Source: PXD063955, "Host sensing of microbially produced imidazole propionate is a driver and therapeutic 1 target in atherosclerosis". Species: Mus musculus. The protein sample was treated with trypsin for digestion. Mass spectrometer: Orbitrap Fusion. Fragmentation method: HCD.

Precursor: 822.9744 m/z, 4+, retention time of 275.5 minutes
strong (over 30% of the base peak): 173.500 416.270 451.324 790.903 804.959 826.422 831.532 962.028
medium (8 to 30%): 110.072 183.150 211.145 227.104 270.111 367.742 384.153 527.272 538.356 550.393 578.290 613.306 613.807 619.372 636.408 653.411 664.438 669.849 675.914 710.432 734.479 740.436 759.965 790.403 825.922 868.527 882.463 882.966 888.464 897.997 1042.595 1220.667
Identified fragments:
451.324 y1 +K(tmtpro)
538.356 y2 +S
734.479 y4 +PV
367.742 y4²⁺
831.532 y5 +P
416.270 y5²⁺
619.372 b5²⁺
675.914 b6²⁺ +I
740.436 b7²⁺ +E
804.959 b8²⁺ +E
897.997 b9²⁺ +W
962.028 b10²⁺ +Q
1220.667 b15-H2O²⁺
183.150 int. PL-CO
211.145 int. PL
227.104 int. PE
Call: (tmtpro)-EK(tmtpro)EELIEEWQPEPLVPPVSK(tmtpro)
Est. probability: 0.99
Modified residues: a TMTpro tag on the N-terminus, a TMTpro tag on K2 and a TMTpro tag on K20; Cleavages seen: 10 of 19; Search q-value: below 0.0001; From protein: Serine palmitoyltransferase 1 (Sptlc1, O35704); Order taken from the database: E1-L5, P11-V15, P17-V18